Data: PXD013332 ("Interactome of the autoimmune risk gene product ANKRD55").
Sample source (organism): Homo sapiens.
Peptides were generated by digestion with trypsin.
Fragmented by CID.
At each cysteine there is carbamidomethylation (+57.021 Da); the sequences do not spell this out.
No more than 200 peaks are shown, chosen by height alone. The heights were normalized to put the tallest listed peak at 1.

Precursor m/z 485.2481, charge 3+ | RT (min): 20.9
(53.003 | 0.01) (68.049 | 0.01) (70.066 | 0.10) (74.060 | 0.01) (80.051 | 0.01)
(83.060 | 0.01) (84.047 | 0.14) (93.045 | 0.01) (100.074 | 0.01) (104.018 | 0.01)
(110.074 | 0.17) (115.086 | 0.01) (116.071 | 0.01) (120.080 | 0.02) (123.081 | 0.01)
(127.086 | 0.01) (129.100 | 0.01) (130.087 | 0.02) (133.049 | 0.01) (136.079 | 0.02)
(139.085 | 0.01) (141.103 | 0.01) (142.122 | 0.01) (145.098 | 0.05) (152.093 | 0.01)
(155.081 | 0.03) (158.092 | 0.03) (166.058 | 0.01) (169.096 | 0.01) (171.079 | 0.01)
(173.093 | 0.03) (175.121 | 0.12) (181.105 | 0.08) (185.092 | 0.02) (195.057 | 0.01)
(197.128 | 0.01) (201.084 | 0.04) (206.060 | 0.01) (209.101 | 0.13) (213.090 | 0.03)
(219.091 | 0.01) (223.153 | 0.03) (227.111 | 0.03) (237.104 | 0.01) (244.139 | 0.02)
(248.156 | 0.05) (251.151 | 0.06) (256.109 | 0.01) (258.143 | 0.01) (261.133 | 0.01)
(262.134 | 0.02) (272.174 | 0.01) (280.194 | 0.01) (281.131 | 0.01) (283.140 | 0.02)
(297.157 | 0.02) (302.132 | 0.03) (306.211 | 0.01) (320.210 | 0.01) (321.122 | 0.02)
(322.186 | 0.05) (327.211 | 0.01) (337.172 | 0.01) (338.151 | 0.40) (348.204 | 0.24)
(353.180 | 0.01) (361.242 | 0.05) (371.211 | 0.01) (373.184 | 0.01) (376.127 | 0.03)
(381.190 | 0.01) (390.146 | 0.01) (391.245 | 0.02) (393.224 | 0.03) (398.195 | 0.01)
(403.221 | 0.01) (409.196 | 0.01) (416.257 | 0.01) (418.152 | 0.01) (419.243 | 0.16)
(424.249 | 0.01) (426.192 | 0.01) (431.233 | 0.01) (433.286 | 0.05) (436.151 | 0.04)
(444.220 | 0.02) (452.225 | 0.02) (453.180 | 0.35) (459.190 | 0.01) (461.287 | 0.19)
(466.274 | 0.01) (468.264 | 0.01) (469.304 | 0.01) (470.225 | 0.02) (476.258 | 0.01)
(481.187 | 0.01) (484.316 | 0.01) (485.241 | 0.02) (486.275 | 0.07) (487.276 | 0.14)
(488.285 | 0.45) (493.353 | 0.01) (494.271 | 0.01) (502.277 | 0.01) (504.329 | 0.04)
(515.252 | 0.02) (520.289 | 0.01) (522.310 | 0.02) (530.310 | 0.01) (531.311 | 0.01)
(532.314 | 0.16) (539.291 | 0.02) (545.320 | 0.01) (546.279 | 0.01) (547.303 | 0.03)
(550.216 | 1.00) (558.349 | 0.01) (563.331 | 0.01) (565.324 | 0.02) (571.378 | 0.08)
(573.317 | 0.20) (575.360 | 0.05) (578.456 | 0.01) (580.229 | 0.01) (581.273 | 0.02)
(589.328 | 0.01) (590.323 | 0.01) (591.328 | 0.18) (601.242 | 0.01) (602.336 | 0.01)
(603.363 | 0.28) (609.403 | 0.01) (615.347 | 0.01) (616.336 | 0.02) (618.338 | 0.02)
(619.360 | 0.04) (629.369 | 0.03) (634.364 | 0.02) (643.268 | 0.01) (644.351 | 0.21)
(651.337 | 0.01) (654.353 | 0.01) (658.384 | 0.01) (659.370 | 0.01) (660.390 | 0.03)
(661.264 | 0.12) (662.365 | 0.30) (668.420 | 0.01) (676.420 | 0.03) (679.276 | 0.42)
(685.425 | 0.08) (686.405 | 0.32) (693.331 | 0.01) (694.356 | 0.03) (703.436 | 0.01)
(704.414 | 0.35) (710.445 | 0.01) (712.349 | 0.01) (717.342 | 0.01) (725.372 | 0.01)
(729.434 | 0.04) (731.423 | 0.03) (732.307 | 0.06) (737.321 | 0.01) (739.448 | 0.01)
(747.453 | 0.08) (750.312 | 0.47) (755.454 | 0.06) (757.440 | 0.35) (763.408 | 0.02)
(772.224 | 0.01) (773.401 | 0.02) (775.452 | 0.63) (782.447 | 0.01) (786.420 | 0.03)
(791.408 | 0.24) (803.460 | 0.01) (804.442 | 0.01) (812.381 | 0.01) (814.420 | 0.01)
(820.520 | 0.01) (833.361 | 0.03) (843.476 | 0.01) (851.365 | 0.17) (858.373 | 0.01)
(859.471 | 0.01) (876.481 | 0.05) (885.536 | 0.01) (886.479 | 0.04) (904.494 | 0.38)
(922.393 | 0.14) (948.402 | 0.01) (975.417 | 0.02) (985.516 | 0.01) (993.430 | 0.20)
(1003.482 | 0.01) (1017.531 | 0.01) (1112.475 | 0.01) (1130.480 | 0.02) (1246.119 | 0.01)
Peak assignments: 175.121 (y1 +R); 338.151 (y2 +M(diox)); 453.180 (y3 +D); 679.276 (y5 +EP); 750.312 (y6 +A); 851.365 (y7 +T); 426.192 (y7^2+); 922.393 (y8 +A); 993.430 (y9 +A); 1130.480 (y10 +H); 461.287 (b4); 603.363 (b6 +AA); 704.414 (b7 +T); 775.452 (b8 +A); 904.494 (b9 +E); 158.092 (y1-NH3); 321.122 (y2-NH3); 436.151 (y3-NH3); 661.264 (y5-H2O); 732.307 (y6-H2O); 833.361 (y7-H2O); 975.417 (y9-H2O); 1112.475 (y10-H2O); 686.405 (b7-H2O); 757.440 (b8-H2O); 886.479 (b9-H2O); 676.420 (a7); 747.453 (a8); 485.241 (p^3+); 145.098 (internal-AT-CO); 155.081 (internal-AT-H2O); 173.093 (internal-AT); 185.092 (internal-PD-CO); 213.090 (internal-PD); 251.151 (internal-LH); 348.204 (internal-PLH); 381.190 (internal-HAAT); 393.224 (internal-LHAA); 419.243 (internal-PLHA); 591.328 (internal-PLHAAT); 70.066 (imm P); 74.060 (imm T); 110.074 (imm H)
Call: LPLHAATAEPDM(diox)R
Estimated confidence: highly likely, 90%
Other possibilities: none found
Intensity explained: 56% | Backbone bonds with an ion: 10 of 12 | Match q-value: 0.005